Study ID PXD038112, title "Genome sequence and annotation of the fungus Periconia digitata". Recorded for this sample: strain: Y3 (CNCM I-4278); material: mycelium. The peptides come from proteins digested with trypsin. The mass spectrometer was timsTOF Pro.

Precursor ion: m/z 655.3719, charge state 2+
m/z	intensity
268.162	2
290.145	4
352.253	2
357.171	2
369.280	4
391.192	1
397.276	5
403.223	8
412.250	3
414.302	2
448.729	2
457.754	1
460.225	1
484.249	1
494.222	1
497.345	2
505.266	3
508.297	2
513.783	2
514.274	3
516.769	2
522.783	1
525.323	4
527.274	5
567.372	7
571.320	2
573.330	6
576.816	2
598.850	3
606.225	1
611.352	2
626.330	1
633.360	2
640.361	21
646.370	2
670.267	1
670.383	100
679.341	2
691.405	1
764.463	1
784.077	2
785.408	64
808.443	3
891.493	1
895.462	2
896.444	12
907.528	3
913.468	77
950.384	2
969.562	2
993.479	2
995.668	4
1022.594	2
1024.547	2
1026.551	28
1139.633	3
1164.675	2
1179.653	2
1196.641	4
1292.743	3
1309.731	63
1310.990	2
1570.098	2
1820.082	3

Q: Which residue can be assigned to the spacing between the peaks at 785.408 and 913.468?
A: Difference 128.060, in line with glutamine (Q) (residue mass 128.059).

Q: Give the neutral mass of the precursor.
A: Using (m/z − 1.00728) × 2, the mass is 1308.729 Da.

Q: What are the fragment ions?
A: y2 +DR at 290.145, y3 +I at 403.223, y5 +AV at 573.330, y6 +P at 670.383, y7 +D at 785.408, y8 +Q at 913.468, y9 +L at 1026.551, y9²⁺ at 513.783, y10 +L at 1139.633, y11 +G at 1196.641, b4 at 397.276, b6 +QD at 640.361, b8 +PA at 808.443, b9 +V at 907.528, y8-H2O at 895.462, y8-NH3 at 896.444, y8-NH3²⁺ at 448.729, y9-NH3²⁺ at 505.266, a4 at 369.280, precursor-H2O²⁺ at 646.370, precursor at 1309.731, internal PAV at 268.162, internal LQD at 357.171, internal GLLQ at 412.250

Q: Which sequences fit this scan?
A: LGLLQDPAVIDR
Certainty: 99%

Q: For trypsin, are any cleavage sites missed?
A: There are none.

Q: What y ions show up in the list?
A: y2, y3, y5, y6, y7, y8, y9, y10 and y11.

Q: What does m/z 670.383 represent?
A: Identity of m/z 670.383: y6 - the last 6 residues (PAVIDR), charge 1+.